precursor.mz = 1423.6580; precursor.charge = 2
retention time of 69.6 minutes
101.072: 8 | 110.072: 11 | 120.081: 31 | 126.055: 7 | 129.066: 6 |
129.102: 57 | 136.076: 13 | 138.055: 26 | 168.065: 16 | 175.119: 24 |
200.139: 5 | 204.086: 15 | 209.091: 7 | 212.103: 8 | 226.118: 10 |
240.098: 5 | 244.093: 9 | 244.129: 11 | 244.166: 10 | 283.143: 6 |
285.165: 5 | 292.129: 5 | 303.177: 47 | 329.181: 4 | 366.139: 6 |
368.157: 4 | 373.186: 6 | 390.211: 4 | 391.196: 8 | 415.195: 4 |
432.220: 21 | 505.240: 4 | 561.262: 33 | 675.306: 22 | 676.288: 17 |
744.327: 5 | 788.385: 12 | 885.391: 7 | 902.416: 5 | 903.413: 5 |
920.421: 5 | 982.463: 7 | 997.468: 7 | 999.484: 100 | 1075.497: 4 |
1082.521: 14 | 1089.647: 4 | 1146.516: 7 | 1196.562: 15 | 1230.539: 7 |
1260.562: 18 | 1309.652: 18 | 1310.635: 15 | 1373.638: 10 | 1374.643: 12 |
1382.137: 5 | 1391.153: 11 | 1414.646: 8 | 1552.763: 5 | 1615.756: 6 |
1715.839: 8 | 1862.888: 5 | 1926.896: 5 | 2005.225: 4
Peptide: FNKDQ(+0.98)QSAFYEILNM(+15.99)PNLNEEQR at M+1
Chance of being right: 0.90
Formula: C123H185N33O43S
Calculated mass: 2844.3025 Da
Explained intensity: 62%
Protein: Immunoglobulin G-binding protein A (spa, P38507)
Protein's organism: Staphylococcus aureus
Assignments: 101.072 = Imm-Q | 120.081 = Imm-F | 136.076 = Imm-Y | 175.119 = y1 | 212.103 = PN internal | 244.093 = NE internal | 244.129 = KD internal | 285.165 = y2-H2O | 303.177 = y2 | 373.186 = b3-NH3 | 390.211 = b3 | 415.195 = y3-NH3 | 432.220 = y3 | 505.240 = b4 | 561.262 = y4 | 675.306 = y5 | 744.327 = b6-H2O | 788.385 = y6 | 982.463 = y8-NH3 | 999.484 = y8 | 1082.521 = y9-CH4SO | 1146.516 = y9 | 1196.562 = y10-CH4SO | 1230.539 = b10 | 1260.562 = y10 | 1309.652 = y11-CH4SO | 1373.638 = y11 | 1374.643 = y11 isotope | 1391.153 = p-CH4SO++ | 1414.646 = p-NH3++ | 1615.756 = y13

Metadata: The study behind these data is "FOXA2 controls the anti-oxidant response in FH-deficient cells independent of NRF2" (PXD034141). Sample source (organism): Mus musculus. Peptides were generated by digestion with trypsin. Measured on Q Exactive HF (HCD).